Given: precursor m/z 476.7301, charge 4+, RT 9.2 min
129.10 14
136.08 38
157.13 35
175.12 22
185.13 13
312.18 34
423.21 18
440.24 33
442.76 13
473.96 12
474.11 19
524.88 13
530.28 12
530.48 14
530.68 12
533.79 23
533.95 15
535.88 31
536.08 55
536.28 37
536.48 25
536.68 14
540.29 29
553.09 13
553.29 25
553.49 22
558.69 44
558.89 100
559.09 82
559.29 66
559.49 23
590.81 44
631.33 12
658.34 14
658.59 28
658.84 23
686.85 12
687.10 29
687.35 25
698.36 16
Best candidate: AIEC[+57.0215]SYTSADGLKHHSK 60%
Measured neutral mass: 1902.891 Da
Fragment ions: y11++ at 590.81, Imm-Y at 136.08, a2 at 157.13, y10++ at 540.29, y1-H2O at 129.10, b2 at 185.13

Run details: The sample derives from Mus musculus. Proteins were cut into peptides with trypsin. These are HCD spectra acquired on LTQ Orbitrap Elite.